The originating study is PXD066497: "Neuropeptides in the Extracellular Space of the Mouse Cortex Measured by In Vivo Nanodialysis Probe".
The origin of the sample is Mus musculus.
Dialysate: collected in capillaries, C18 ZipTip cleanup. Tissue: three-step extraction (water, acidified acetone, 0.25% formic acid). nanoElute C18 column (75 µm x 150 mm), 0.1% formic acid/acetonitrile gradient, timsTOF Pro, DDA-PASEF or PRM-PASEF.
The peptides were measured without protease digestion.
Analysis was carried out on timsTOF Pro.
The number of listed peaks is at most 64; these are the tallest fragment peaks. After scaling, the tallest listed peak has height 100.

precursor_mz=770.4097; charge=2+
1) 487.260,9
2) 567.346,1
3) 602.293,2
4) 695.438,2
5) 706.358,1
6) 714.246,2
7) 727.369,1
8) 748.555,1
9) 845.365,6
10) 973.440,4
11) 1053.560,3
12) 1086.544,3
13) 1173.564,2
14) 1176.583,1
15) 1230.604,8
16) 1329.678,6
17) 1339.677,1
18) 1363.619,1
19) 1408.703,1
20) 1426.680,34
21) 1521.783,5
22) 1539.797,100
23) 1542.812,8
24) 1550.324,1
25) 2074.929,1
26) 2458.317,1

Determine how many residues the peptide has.
Residue count: 14.

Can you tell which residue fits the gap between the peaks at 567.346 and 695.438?
They sit 128.092 apart, and that matches lysine (K) (residue mass 128.095).

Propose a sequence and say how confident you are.
IPVGSLKNEDTPNR, probability 0.99

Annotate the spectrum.
487.260  y4
602.293  y5
845.365  y7
1086.544  y9
1173.564  y10
1230.604  y11
1329.678  y12
567.346  b6
695.438  b7
1053.560  b10
1408.703  y13-18
1539.797  prec

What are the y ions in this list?
y4, y5, y7, y9, y10, y11 and y12.

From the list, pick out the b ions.
b6, b7 and b10.

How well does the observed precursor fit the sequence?
The deviation from the calculated m/z of 770.4099 is -0.3 ppm.

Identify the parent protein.
Secretogranin-2 (Scg2, Q03517), residues 569 to 582.